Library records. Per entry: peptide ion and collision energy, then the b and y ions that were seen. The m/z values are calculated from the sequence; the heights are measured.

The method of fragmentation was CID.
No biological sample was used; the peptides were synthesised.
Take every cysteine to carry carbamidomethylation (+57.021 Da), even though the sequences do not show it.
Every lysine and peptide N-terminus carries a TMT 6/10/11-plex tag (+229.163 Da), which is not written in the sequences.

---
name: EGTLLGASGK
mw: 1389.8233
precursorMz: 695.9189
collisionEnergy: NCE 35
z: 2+
mz_array: [359.213,376.276,416.234,433.297,517.282,520.329,591.366,630.366,648.388,743.450,761.472,800.472,871.509,874.556,958.541,975.604,1015.562,1032.625]
intensity_array: [0.17,0.34,0.09,0.21,0.28,0.34,0.22,0.50,1.00,0.54,0.56,0.21,0.26,0.28,0.19,0.06,0.06,0.32]
annotation: ["b1","y1","b2","y2","b3","y3","y4","b4","y5","b5","y6","b6","b7","y7","b8","y8","b9","y9"]

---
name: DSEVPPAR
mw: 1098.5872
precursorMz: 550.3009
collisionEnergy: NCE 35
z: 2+
mz_array: [175.119,246.156,334.690,343.209,345.197,378.206,432.229,440.262,539.330,561.272,660.340,668.373,755.405,757.393,854.446,925.483]
intensity_array: [0.18,0.01,0.03,0.04,0.30,0.03,0.13,0.38,0.62,0.64,1.00,0.07,0.38,0.09,0.03,0.21]
annotation: ["y1","y2","y6²⁺","y3","b1","y7²⁺","b2","y4","y5","b3","b4","y6","y7","b5","b6","b7"]

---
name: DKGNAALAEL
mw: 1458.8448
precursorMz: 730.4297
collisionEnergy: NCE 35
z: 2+
mz_array: [345.197,472.782,508.300,558.335,564.843,587.340,600.361,664.882,701.383,702.455,873.519,944.557,1015.594,1115.662,1128.678]
intensity_array: [0.26,0.03,0.27,0.03,0.45,0.02,0.70,1.00,0.02,0.07,0.02,0.01,0.03,0.21,0.01]
annotation: ["b1","b5²⁺","b6²⁺","y9²⁺","b7²⁺","y6","b8²⁺","b9²⁺","y7","b2","b4","b5","b6","y9","b7"]

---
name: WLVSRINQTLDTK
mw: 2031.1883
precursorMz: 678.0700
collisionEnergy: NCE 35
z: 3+
mz_array: [376.276,416.250,436.271,477.323,529.334,549.835,592.350,613.864,628.402,659.388,664.388,702.904,705.434,715.434,720.930,752.438,778.443,806.482,808.980,828.967,934.541,1048.584,1098.662,1161.668,1327.768,1555.879]
intensity_array: [0.06,0.09,0.04,0.59,0.08,0.02,0.15,0.04,0.10,0.03,0.08,0.06,0.10,0.03,0.09,0.12,1.00,0.09,0.25,0.06,0.02,0.02,0.01,0.02,0.01,0.02]
annotation: ["y1","b1","b5²⁺","y2","b2","b7²⁺","y3","b8²⁺","b3","y9²⁺","b9²⁺","y10²⁺","y4","b4","b10²⁺","y11²⁺","b11²⁺","y5","y12²⁺","b12²⁺","y6","y7","b7","y8","b9","b11"]

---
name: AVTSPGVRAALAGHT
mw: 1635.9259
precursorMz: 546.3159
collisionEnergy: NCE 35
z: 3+
mz_array: [257.124,301.207,314.146,385.183,400.276,499.303,501.323,525.296,534.822,569.304,570.340,588.355,626.882,640.341,662.401,668.870,690.912,742.430,759.441]
intensity_array: [0.02,0.01,0.01,0.01,0.01,0.06,0.02,0.36,0.20,0.01,0.07,0.05,0.18,0.01,0.40,0.01,1.00,0.06,0.02]
annotation: ["y2","b1","y3","y4","b2","b8²⁺","b3","y11²⁺","b9²⁺","y6","b10²⁺","b4","b11²⁺","y7","b12²⁺","y14²⁺","b13²⁺","b6","b14²⁺"]

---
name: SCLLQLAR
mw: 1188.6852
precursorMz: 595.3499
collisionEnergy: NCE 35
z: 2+
mz_array: [175.119,246.156,317.202,359.240,477.233,487.299,600.383,703.401,713.467,831.460,873.497,944.544,1015.581]
intensity_array: [0.13,0.05,0.12,0.07,0.46,0.12,0.15,0.56,0.16,1.00,0.31,0.53,0.55]
annotation: ["y1","y2","b1","y3","b2","y4","y5","b4","y6","b5","y7","b6","b7"]

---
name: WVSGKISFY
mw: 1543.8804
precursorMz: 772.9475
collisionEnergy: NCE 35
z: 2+
mz_array: [329.150,416.250,508.818,515.318,565.326,602.350,608.876,659.371,682.411,886.524,943.545,1016.629,1030.577,1129.646,1216.745]
intensity_array: [0.02,0.49,0.60,0.34,0.45,0.14,1.00,0.08,0.57,0.04,0.21,0.04,0.67,0.62,0.02]
annotation: ["y2","b1","b5²⁺","b2","y8²⁺","b3","b7²⁺","b4","b8²⁺","y5","y6","b5","y7","y8","b7"]

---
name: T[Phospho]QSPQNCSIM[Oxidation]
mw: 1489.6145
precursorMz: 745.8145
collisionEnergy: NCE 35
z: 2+
mz_array: [279.137,366.169,411.184,526.200,539.243,626.275,640.243,723.328,768.302,851.386,865.354,952.386,965.429,1080.445,1125.460,1212.492,1325.576]
intensity_array: [0.14,0.16,0.04,0.38,0.16,0.99,0.52,0.35,0.10,0.50,1.00,0.17,0.51,0.02,0.39,0.14,0.45]
annotation: ["y2","y3","b1","y4","b2","b3","y5","b4","y6","b5","y7","y8","b6","y9","b7","b8","b9"]

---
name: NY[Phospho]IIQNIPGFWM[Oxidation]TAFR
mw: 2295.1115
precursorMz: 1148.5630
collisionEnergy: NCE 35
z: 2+
mz_array: [344.213,393.224,494.272,587.243,641.308,700.327,798.903,813.411,827.387,855.445,941.469,974.455,976.960,1031.477,1055.512,1128.530,1168.596,1241.614,1265.649,1322.671,1355.656,1469.739,1483.715,1596.799,1655.818,1709.883,1802.854,1952.913]
intensity_array: [0.02,0.02,0.03,0.08,0.03,0.16,0.01,0.24,0.07,0.02,0.22,0.05,0.06,0.06,0.57,1.00,0.92,0.13,0.04,0.05,0.12,0.10,0.12,0.07,0.05,0.04,0.02,0.03]
annotation: ["b1","y3","y4","b2","y5","b3","y13²⁺","b4","y6","y14²⁺","b5","y7","y15²⁺","y8","b6","y9","b7","y10","b8","b9","y11","b10","y12","y13","b11","y14","b12","y15"]

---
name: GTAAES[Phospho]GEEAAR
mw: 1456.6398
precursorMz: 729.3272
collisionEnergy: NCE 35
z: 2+
mz_array: [246.156,287.192,317.193,388.239,400.153,446.236,459.276,464.674,500.193,530.314,535.711,575.278,586.235,632.300,659.356,799.298,826.355,883.376,928.341,999.378,1012.419,1070.415,1141.461,1171.463,1212.498,1283.535]
intensity_array: [0.03,0.05,0.24,0.15,0.03,0.35,0.23,0.02,0.06,0.26,0.02,0.08,0.10,1.00,0.45,0.18,0.02,0.03,0.03,0.05,0.16,0.09,0.11,0.03,0.07,0.14]
annotation: ["y2","b1","y3","b2","y7²⁺","y4","b3","y8²⁺","y9²⁺","b4","y10²⁺","y5","y11²⁺","y6","b5","y7","b6","b7","y8","y9","b8","y10","b9","y11","b10","b11"]